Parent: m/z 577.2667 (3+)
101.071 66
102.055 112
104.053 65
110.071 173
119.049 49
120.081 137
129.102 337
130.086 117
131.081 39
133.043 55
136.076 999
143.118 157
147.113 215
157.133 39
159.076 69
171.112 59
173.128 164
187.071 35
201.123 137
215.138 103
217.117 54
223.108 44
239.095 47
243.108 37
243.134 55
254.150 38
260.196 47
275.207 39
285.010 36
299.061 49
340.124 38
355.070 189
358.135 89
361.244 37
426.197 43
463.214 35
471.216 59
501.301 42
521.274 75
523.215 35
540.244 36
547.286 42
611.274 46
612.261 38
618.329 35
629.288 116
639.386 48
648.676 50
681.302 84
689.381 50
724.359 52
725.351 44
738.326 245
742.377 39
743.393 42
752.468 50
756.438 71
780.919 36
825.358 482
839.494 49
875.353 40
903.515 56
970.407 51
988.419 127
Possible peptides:
* ASLNGADIYSGC(+57.02)C(+57.02)TLK (99%)
PTMs: carbamidomethylation on C12 and carbamidomethylation on C13
Calculated monoisotopic mass: 1728.7811 Da
Precursor mass error: -1.6 ppm
Cleavages seen: 10 of 15
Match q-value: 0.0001
Source protein: Heterogeneous nuclear ribonucleoprotein L (HNRNPL, P14866)
Protein positions: 249-264
Taxon: Homo sapiens
Neutral mass: 1728.778 Da
Stretches of unproven order: A1-S2, L3-D7
Labelled peaks:
m/z 147.113: y1
m/z 260.196: y2
m/z 361.244: y3
m/z 521.274: y4
m/z 681.302: y5
m/z 738.326: y6
m/z 825.358: y7
m/z 988.419: y8
m/z 159.076: b2
m/z 629.288: b7
m/z 742.377: b8
m/z 129.102: y1-18
m/z 130.086: y1-17
m/z 970.407: y8-18
m/z 254.150: b3-18
m/z 426.197: b5-17
m/z 611.274: b7-18
m/z 612.261: b7-17
m/z 724.359: b8-18
m/z 725.351: b8-17
m/z 131.081: a2
m/z 173.128: int(SL-28)
m/z 187.071: int(AD)
m/z 201.123: int(SL)
m/z 215.138: int(TL)
m/z 243.108: int(NGA)
m/z 358.135: int(NGAD)
m/z 133.043: immonium C(cam)
m/z 136.076: immonium Y

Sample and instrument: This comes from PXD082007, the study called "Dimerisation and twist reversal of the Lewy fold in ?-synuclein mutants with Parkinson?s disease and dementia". Source species: Homo sapiens. Sample details: material: brain; extract: sarkosyl-insoluble fraction; method: label-free LC-MS/MS, Q Exactive Plus. The proteins were cleaved with trypsin. Fragment ions were generated by HCD.